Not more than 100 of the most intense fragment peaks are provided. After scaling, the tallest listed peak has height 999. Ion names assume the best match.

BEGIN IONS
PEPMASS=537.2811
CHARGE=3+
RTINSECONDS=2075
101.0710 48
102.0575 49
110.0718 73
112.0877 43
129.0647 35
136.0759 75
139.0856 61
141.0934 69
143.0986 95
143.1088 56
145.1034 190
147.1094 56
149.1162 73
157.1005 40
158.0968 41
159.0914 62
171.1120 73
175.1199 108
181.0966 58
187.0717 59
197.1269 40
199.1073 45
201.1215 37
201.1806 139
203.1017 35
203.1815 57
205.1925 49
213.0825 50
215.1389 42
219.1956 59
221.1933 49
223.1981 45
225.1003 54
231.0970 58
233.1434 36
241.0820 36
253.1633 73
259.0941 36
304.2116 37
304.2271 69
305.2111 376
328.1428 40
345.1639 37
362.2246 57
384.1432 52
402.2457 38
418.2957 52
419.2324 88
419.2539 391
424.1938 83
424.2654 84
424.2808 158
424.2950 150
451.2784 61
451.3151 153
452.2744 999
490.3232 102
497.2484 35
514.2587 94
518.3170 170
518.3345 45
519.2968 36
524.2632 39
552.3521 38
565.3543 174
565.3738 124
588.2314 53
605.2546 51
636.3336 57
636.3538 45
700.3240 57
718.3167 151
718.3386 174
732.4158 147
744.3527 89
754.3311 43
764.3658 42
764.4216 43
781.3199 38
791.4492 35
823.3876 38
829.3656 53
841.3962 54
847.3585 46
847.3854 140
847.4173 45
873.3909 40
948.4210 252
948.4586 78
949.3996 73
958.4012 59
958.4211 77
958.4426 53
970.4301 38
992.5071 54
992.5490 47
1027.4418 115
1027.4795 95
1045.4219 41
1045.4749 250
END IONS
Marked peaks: 452.27 b1, 305.21 intact tag, 948.42 y8, 1045.47 y9, 718.34 y6, 424.28 a1, 847.39 y7, 565.37 b2, 1027.48 y9-H2O, 424.19 y7++, 187.07 y2-H2O, 700.32 y6-H2O, 588.23 y5-NH3, 829.37 y7-H2O, 605.25 y5, 112.09 immonium R-NH3
Best candidate: [+304.2054]-FLPTELREDEG [0.99]
Mods: an iTRAQ 8-plex tag on the N-terminus; Formula: C64[13C]7H112N17[15N]O24; Share of listed intensity explained: 34%; Cleavages seen: 6 of 10; Observed mass: 1608.821 Da

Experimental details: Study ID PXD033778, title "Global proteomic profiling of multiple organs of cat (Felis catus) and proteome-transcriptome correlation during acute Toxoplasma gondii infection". organism=Felis catus. Sample details: time: 7 days post-infection. The proteins underwent trypsin digestion. Instrument: TripleTOF 5600.